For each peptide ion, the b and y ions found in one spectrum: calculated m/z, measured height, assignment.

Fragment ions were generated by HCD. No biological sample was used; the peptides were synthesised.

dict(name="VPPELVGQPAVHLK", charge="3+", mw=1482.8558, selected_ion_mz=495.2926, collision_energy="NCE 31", msms=[(147.113, 40, "y_1"), (197.128, 190, "b_2"), (260.197, 50, "y_2"), (332.711, 550, "y_6 2+"), (397.256, 170, "y_3"), (423.224, 50, "b_4"), (425.251, 20, "y_8 2+"), (496.324, 160, "y_4"), (531.327, 10, "y_10 2+"), (536.308, 510, "b_5"), (567.361, 150, "y_5"), (635.376, 270, "b_6"), (644.375, 240, "y_12 2+"), (664.414, 1000, "y_6"), (692.398, 130, "b_7"), (692.901, 110, "y_13 2+"), (820.456, 50, "b_8"), (849.494, 180, "y_8"), (948.562, 70, "y_9"), (988.546, 20, "b_10"), (1061.647, 50, "y_10")])

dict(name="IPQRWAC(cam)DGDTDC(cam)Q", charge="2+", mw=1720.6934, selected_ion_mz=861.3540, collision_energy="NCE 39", msms=[(147.076, 1000, "y_1"), (211.144, 130, "b_2"), (307.107, 700, "y_2"), (339.203, 70, "b_3"), (422.134, 90, "y_3"), (495.304, 510, "b_4"), (681.383, 110, "b_5"), (752.420, 230, "b_6"), (912.451, 100, "b_7"), (1027.478, 790, "b_8"), (1084.499, 80, "b_9"), (1199.526, 790, "b_10"), (1415.601, 420, "b_12")])

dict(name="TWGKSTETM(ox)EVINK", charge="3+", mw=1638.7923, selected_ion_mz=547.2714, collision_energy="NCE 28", msms=[(147.113, 80, "y_1"), (261.156, 130, "y_2"), (288.134, 320, "b_2"), (374.240, 120, "y_3"), (375.197, 50, "y_6 2+"), (395.690, 10, "b_7 2+"), (425.721, 70, "y_7 2+"), (446.214, 30, "b_8 2+"), (473.308, 70, "y_4"), (560.283, 20, "b_5"), (584.253, 50, "b_10 2+"), (602.351, 160, "y_5"), (633.787, 10, "b_11 2+"), (648.329, 50, "y_11 2+"), (661.330, 10, "b_6"), (676.840, 1000, "y_12 2+"), (690.329, 30, "b_12 2+"), (747.351, 10, "b_13 2+"), (749.386, 70, "y_6"), (769.880, 180, "y_13 2+"), (790.373, 60, "b_7"), (850.434, 60, "y_7"), (891.421, 20, "b_8"), (1080.524, 20, "y_9"), (1167.556, 70, "y_10")])

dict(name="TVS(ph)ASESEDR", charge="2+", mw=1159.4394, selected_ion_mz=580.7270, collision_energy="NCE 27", msms=[(175.119, 60, "y_1"), (201.123, 480, "b_2"), (290.146, 60, "y_2"), (368.122, 70, "b_3"), (419.188, 40, "y_3"), (439.159, 20, "b_4"), (506.221, 150, "y_4"), (526.191, 20, "b_5"), (530.203, 40, "y_9 2+"), (635.263, 180, "y_5"), (722.295, 470, "y_6"), (793.332, 190, "y_7"), (960.331, 1000, "y_8")])